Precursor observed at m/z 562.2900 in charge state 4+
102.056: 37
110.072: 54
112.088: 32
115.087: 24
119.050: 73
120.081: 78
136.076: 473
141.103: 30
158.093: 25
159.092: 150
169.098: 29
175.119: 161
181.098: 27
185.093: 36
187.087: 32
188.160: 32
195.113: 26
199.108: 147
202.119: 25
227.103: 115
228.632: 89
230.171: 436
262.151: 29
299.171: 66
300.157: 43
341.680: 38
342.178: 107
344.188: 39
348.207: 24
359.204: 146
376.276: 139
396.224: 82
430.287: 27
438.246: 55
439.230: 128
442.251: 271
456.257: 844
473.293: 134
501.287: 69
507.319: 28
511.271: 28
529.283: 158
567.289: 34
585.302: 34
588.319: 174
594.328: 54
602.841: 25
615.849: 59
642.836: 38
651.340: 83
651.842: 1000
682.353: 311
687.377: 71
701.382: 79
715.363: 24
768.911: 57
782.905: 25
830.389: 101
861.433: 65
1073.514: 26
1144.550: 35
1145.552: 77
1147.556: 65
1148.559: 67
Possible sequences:
1. [+229.1629]-PDSWDK[+229.1629]DVYPEPPSR (fairly high)
Mods: a TMT 6/10/11-plex tag on the N-terminus and a TMT 6/10/11-plex tag on K6 | Elemental formula: C96[13C]8H154N22[15N]2O31 | Monoisotopic mass: 2245.1421 Da | Intensity explained: 79% | Cleavages seen: 13 of 14 | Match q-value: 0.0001 | From protein: NADH dehydrogenase [ubiquinone] 1 beta subcomplex subunit 10 (Ndufb10, Q9DCS9) | Position in protein: 2-16 | Taxon: Mus musculus | Measured neutral mass: 2245.131 Da
Explained peaks:
102.056	imm(E)
112.088	imm(R-NH3)
136.076	imm(Y)
158.093	y1-NH3
159.092	imm(W)
175.119	y1
185.093	internal PS
195.113	internal PP
199.108	internal PE-CO
227.103	internal PE
228.632	y4^2
230.171	tag ion
262.151	y2
341.680	y6^2
342.178	y3-NH3
359.204	y3
438.246	y4-H2O
439.230	y4-NH3
442.251	b2
456.257	y4
473.293	internal DK[+229.1629]
501.287	a3
511.271	y11^3
529.283	b3
567.289	y5-H2O
585.302	y5
588.319	internal DK[+229.1629]D
594.328	b6^2
642.836	b7-H2O^2
651.842	b7^2
682.353	y6
701.382	b8^2
715.363	b4
782.905	b9^2
830.389	b5

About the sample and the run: Taxon: Mus musculus. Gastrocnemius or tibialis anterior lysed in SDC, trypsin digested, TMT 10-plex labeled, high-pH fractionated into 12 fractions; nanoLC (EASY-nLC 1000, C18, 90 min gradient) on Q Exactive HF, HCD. The sample: material: skeletal muscle. Protein digestion was performed with trypsin. Analysis was carried out on Q Exactive HF.